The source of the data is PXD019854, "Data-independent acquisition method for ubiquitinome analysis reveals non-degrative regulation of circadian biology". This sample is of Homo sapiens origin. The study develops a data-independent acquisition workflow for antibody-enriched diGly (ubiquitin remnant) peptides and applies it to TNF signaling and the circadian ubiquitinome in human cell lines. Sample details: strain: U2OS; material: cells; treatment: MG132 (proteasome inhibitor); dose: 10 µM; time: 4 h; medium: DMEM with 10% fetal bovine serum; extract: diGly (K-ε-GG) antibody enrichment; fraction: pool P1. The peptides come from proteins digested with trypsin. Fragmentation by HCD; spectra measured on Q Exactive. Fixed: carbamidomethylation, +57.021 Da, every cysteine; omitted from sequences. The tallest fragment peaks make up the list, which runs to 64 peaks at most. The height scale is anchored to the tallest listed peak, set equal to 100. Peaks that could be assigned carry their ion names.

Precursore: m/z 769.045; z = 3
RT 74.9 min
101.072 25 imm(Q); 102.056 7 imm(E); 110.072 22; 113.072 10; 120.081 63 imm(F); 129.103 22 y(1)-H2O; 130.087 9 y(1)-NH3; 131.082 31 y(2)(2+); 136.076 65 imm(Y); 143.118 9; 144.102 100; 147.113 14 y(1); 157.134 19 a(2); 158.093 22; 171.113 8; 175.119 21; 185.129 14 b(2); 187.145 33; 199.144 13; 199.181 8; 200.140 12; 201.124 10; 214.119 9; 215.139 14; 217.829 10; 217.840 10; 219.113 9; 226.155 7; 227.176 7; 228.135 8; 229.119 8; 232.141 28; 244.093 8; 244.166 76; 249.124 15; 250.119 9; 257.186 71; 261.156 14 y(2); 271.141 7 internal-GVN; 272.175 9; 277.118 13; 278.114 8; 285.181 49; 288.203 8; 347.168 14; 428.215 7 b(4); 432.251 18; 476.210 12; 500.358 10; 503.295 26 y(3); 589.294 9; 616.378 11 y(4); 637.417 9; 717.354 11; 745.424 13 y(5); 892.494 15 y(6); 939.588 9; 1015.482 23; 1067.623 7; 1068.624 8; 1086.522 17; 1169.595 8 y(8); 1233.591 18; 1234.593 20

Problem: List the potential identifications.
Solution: {"IAQDLEM[+15.9949]YGVNYFEIK[+114.0429]NK": "99%"}

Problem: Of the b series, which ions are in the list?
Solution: b2 and b4.

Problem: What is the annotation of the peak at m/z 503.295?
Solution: For m/z 503.295, the assignment is y(3): the last 3 residues (KNK), charge 1+.

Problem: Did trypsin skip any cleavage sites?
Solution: The peptide contains none.

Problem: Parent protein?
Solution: Radixin (RDX, P35241), residues 194 to 211.